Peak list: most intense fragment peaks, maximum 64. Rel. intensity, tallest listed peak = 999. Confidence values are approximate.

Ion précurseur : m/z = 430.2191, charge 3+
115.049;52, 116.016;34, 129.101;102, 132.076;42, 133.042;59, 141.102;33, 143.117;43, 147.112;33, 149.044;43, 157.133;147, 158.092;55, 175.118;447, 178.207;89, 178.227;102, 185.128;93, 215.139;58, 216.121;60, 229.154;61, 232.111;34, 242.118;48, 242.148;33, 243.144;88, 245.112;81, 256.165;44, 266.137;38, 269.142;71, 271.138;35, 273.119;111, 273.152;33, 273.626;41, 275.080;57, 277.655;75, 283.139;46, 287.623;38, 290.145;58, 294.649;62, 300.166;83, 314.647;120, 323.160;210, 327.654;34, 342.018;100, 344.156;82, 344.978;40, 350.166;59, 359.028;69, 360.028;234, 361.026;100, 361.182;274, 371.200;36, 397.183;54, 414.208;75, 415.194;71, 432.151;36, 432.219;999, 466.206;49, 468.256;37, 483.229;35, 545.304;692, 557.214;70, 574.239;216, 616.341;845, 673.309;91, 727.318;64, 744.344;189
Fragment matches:
immonium C(cam)	133.042
internal-AI-CO	157.133
y1-NH3	158.092
y1	175.118
internal-AI	185.128
internal-AIA	256.165
y2-NH3	273.119
y5(2+)	273.152
internal-NC(+57.02)	275.080
b2-NH3	283.139
b4(2+)	287.623
y2	290.145
b2	300.166
y3-NH3	344.156
y3	361.182
b3-NH3	397.183
b3	414.208
y4-NH3	415.194
y4	432.219
y5	545.304
b4-NH3	557.214
b4	574.239
y6	616.341
b5	673.309
b6-NH3	727.318
b6	744.344
Interpretation: GK(+114.04)NC(+57.02)VAIAADR
Estimated confidence: near certain, 99%
Molecular formula: C51H89N19O18S
Theoretical neutral mass: 1287.6354 Da
Matched intensity: 66%
Backbone bonds with an ion: 9 of 10
Taxon: Homo sapiens
Observed mass: 1287.635 Da

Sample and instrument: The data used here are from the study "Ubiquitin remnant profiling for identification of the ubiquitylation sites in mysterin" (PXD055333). Sample from Homo sapiens. The sample: strain: HEK293T; material: cells; genotype: mysterin wild type overexpression; extract: K-ε-GG ubiquitin remnant peptide enrichment. The enzyme used for digestion was trypsin. The spectra come from Orbitrap Fusion Lumos, and fragmentation was by HCD.